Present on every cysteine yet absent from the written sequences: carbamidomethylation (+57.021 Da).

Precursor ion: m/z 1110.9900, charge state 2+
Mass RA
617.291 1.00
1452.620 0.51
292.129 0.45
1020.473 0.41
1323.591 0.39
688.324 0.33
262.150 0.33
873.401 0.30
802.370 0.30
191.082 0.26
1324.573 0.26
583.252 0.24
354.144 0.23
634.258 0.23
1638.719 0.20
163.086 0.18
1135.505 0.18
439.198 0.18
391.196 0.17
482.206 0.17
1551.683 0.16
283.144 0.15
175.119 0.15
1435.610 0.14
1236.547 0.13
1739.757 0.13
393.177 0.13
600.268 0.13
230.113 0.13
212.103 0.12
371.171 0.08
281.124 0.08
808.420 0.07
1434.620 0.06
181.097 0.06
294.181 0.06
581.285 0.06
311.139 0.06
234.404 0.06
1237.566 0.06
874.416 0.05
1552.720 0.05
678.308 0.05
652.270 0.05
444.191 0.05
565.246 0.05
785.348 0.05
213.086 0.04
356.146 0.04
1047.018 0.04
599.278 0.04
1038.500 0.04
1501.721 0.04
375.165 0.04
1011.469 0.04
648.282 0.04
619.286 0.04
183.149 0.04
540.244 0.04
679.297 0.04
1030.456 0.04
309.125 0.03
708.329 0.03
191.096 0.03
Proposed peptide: (carb)-FYQTSVESTDFANAPEESR
Confidence in the match: high, 99%
Modified residues: carbamylation on the N-terminus
Elemental formula: C95H137N25O37
Matched intensity: 77%
Neutral mass: 2219.965 Da
Peak assignments: 617.291 y5 | 1452.620 y13 | 292.129 internal-YQ | 1020.473 y9 | 1323.591 y12 | 688.324 y6 | 262.150 y2 | 873.401 y8 | 802.370 y7 | 191.082 b1 | 583.252 b4 | 354.144 b2 | 1638.719 y15 | 163.086 a1 | 1135.505 y10 | 391.196 y3 | 482.206 b3 | 1551.683 y14 | 175.119 y1 | 1435.610 y13-17 | 1236.547 y11 | 1739.757 y16 | 393.177 internal-YQT | 600.268 y5-17 | 230.113 internal-QT | 212.103 internal-QT-18 | 1434.620 y13-18 | 652.270 b5-18 | 565.246 b4-18 | 785.348 y7-17 | 356.146 internal-PEE | 599.278 y5-18 | 375.165 internal-YQT-18

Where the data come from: Sampled organism(s): Homo sapiens. The sample: material: lung tissue; clinical group: lung squamous cell carcinoma tumor; method: label-free LC-MS/MS, Q Exactive, basic reversed-phase fractionation; fraction: bRPLC fraction 08. Enzymatic digestion was performed using trypsin. Fragmentation method: HCD.